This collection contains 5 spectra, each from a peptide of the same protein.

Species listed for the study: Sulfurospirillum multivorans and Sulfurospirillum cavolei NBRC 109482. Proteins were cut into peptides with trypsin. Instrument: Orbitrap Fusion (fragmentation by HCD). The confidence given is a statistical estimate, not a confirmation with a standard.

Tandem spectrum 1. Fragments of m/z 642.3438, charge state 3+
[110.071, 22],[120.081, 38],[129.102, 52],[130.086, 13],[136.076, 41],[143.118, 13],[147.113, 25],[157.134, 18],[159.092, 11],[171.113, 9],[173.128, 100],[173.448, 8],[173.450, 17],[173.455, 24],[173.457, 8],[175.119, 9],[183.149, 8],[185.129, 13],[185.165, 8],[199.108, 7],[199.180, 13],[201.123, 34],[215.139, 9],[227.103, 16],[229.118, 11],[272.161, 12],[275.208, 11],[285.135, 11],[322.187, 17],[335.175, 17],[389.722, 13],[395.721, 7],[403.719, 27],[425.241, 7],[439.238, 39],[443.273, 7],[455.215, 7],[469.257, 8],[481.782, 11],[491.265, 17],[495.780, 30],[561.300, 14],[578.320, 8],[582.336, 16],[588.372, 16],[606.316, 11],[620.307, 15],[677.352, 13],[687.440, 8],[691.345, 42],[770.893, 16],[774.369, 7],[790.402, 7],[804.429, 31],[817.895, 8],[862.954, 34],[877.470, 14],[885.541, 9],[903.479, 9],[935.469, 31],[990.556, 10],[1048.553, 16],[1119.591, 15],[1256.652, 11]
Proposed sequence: SIALHFHALMIAEGVGMK, 99%
What each peak is: imm. H at 110.071; imm. F at 120.081; y1-H2O at 129.102; y1-NH3 at 130.086; y1 at 147.113; IA-CO internal at 157.134; a2 at 173.128; IA internal at 185.129; b2 at 201.123; b3 at 272.161; HF internal at 285.135; ALH internal at 322.187; y3 at 335.175; b7++ at 403.719; b8++ at 439.238; ALHF internal at 469.257; y5 at 491.265; b9++ at 495.780; b10++ at 561.300; y6 at 620.307; y7 at 691.345; y14++ at 770.893; y8 at 804.429; y16++ at 862.954; b8 at 877.470; y9 at 935.469; b9 at 990.556; y10 at 1048.553; y11 at 1119.591; y12 at 1256.652

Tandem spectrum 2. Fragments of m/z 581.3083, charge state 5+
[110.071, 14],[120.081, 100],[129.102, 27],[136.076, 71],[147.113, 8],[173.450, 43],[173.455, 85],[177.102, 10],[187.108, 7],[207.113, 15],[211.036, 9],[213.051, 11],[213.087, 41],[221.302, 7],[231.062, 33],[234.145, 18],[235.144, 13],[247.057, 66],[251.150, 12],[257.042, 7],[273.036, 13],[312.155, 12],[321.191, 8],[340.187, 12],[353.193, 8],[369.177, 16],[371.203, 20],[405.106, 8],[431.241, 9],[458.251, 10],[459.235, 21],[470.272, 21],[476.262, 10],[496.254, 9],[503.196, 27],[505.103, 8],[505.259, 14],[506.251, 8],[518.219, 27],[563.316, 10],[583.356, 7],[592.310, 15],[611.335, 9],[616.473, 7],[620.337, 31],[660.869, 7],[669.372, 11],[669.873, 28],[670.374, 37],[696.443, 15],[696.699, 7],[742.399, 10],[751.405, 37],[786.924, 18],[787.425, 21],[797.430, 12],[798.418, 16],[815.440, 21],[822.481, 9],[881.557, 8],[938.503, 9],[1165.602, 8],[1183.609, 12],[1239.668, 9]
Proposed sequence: QPHLPLEPDVGFAYVNDEGKLIVHSK, 99%
What each peak is: imm. H at 110.071; imm. F at 120.081; y1-H2O at 129.102; imm. Y at 136.076; y1 at 147.113; y3-H2O++ at 177.102; PD internal at 213.087; y2 at 234.145; HL internal at 251.150; PDV internal at 312.155; PLE internal at 340.187; y3-H2O at 353.193; PDVG internal at 369.177; y3 at 371.203; b4-H2O at 458.251; b4-NH3 at 459.235; y4 at 470.272; b4 at 476.262; b9-H2O++ at 505.259; y10++ at 563.316; y5 at 583.356; b11++ at 592.310; y11-H2O++ at 611.335; y11++ at 620.337; y12-H2O++ at 660.869; b6-NH3 at 669.372; y12++ at 669.873; y12++ iso1 at 670.374; y6 at 696.443; y19+++ at 696.699; y13-H2O++ at 742.399; y13++ at 751.405; y14++ at 786.924; y14++ iso1 at 787.425; b7-H2O at 797.430; b7-NH3 at 798.418; b7 at 815.440; y8 at 881.557; y17++ at 938.503; y21++ at 1165.602; b11 at 1183.609; y11 at 1239.668

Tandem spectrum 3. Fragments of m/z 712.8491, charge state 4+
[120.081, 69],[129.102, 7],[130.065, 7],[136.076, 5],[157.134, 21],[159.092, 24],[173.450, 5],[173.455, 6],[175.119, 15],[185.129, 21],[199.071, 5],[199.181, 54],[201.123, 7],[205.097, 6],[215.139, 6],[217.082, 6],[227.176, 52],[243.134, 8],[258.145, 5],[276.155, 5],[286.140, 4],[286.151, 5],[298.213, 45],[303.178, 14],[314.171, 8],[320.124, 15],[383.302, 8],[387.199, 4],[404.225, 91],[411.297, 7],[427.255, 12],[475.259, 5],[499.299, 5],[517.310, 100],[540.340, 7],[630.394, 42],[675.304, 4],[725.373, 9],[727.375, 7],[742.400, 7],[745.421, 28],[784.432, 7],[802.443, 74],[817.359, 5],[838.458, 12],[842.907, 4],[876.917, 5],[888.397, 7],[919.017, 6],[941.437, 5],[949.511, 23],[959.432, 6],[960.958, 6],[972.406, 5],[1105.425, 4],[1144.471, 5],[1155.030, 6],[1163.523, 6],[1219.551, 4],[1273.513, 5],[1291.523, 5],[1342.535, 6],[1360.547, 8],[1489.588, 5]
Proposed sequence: ILALESDWSVDHGPYSEFGDLLTQR, 99%
What each peak is: imm. F at 120.081; imm. Y at 136.076; LA-CO internal at 157.134; imm. W at 159.092; y1 at 175.119; LA internal at 185.129; ES-H2O internal at 199.071; a2 at 199.181; FG internal at 205.097; LT internal at 215.139; ES internal at 217.082; b2 at 227.176; LE internal at 243.134; GDL internal at 286.140; y2-NH3 at 286.151; b3 at 298.213; y2 at 303.178; ALE internal at 314.171; FGD internal at 320.124; a4 at 383.302; y3-NH3 at 387.199; y3 at 404.225; b4 at 411.297; LALE internal at 427.255; y8++ at 475.259; y4-H2O at 499.299; y4 at 517.310; b5 at 540.340; y5 at 630.394; b7 at 742.400; y6 at 745.421; y7-H2O at 784.432; y7 at 802.443; b16-H2O++ at 876.917; b17-H2O++ at 941.437; y8 at 949.511; y17++ at 960.958; y20++ at 1155.030; y21++ at 1219.551

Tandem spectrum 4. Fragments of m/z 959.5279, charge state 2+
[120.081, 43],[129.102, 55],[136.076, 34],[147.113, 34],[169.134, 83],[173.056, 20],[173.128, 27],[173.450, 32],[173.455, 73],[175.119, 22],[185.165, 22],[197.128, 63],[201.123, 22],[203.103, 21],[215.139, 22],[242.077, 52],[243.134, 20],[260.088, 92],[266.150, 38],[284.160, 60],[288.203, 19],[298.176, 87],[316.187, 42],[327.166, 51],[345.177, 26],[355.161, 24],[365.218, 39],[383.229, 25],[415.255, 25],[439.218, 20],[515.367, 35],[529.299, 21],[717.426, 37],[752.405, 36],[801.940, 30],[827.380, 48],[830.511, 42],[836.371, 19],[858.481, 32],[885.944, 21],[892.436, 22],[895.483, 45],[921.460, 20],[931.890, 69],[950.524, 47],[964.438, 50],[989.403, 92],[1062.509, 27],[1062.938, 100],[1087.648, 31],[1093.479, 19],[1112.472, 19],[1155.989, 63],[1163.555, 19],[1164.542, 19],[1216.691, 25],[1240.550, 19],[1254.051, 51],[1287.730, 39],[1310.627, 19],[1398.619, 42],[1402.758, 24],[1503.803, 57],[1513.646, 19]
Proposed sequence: TTLVTDAEEKLSDVLRK, 99%
What each peak is: y1-H2O at 129.102; y1 at 147.113; b2 at 203.103; b3-H2O at 298.176; b3 at 316.187; b4 at 415.255; y4 at 515.367; y6 at 717.426; y13++ at 752.405; y14++ at 801.940; y7 at 830.511; y15++ at 858.481; p-H2O++ at 950.524; y9 at 1087.648; y10 at 1216.691; y11 at 1287.730; y12 at 1402.758; y13 at 1503.803

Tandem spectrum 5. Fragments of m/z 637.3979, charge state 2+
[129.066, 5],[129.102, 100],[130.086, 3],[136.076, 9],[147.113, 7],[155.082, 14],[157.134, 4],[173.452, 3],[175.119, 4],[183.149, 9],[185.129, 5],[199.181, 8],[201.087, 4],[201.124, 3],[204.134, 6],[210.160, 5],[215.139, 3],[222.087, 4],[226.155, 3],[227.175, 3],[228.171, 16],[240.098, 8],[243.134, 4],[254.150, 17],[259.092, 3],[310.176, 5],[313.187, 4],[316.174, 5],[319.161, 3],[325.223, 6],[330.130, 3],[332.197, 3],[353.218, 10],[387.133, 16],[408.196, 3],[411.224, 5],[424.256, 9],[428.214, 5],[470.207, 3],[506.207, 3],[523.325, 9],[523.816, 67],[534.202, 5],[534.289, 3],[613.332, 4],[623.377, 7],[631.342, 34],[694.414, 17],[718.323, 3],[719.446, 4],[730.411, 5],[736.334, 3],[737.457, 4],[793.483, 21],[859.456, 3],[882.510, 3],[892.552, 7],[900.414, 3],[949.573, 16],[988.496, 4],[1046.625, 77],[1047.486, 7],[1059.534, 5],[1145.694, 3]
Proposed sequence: KVPGVVAVLTYK, 99%
What each peak is: y1-H2O at 129.102; y1-NH3 at 130.086; imm. Y at 136.076; y1 at 147.113; PG internal at 155.082; b2-H2O at 210.160; LT internal at 215.139; b2 at 228.171; VPG internal at 254.150; y2 at 310.176; b3 at 325.223; VPGV internal at 353.218; y3 at 411.224; PGVVA internal at 424.256; PGVVAV internal at 523.325; y10++ at 523.816; y5 at 623.377; y6 at 694.414; y7 at 793.483; y8 at 892.552; y9 at 949.573; y10 at 1046.625; y11 at 1145.694

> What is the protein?
Aldehyde oxidoreductase (SMUL_2101, A0AA86AMD8, Sulfurospirillum multivorans).

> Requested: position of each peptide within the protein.
TTLVTDAEEKLSDVLRK (13-29), KVPGVVAVLTYK (232-243), QPHLPLEPDVGFAYVNDEGKLIVHSK (362-387), SIALHFHALMIAEGVGMK (388-405), ILALESDWSVDHGPYSEFGDLLTQR (476-500).

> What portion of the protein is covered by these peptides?
Coverage by residue: 98 of 906 (11%).